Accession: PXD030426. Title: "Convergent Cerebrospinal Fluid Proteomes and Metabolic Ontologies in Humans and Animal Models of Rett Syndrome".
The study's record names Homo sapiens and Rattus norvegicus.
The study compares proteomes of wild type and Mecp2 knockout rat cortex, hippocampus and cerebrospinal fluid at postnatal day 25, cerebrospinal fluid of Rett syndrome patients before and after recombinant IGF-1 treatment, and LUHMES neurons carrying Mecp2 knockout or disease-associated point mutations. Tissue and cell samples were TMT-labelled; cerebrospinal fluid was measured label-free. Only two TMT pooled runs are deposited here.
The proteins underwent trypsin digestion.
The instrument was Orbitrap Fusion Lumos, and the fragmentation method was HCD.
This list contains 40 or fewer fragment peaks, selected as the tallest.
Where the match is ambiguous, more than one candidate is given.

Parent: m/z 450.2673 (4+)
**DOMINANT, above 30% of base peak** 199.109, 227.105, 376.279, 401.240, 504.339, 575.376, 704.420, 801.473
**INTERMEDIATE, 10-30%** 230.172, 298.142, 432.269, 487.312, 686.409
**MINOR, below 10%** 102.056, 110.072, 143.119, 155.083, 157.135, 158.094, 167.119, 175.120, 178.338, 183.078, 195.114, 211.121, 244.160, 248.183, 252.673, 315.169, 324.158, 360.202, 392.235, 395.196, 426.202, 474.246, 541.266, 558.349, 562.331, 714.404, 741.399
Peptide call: LAARLEALK(tmt)ENGGAR, probability 65%
Peak identities: Imm-E 102.056 | a2 157.135 | y1-17 158.094 | b2-18 167.119 | y1 175.120 | cleaved tag 230.172 | y4 360.202 | y5 474.246 | y14^3+ 562.331